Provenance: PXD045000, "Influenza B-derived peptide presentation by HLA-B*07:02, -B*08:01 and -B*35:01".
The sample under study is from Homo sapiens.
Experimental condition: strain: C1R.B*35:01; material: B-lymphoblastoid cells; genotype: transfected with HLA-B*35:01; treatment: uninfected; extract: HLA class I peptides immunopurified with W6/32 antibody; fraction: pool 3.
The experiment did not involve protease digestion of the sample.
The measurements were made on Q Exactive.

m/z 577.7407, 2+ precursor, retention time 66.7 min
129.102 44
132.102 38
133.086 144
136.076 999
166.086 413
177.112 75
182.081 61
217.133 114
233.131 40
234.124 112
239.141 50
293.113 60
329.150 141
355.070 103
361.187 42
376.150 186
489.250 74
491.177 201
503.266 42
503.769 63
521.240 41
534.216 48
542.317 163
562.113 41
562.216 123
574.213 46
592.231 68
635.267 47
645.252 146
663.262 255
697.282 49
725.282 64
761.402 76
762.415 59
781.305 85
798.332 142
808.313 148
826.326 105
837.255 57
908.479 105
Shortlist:
1) TPYDDAYYF [confident]
Mods: none
Molecular formula: C56H67N9O18
Theoretical neutral mass: 1153.4604 Da
Precursor error: +5.6 ppm
Taxon: Homo sapiens
Precursor neutral mass: 1153.467 Da
Order taken from the database: T1-D5
Ions assigned: imm Y 136.08 | y(1) 166.09 | y(2) 329.15 | internal PYD 376.15 | internal PYDD 491.18 | internal PYDDA 562.22 | b(5)-H2O 574.21 | b(5) 592.23 | a(6) 635.27 | b(6)-H2O 645.25 | b(6) 663.26 | internal PYDDAY 725.28 | a(7) 798.33 | b(7)-H2O 808.31 | b(7) 826.33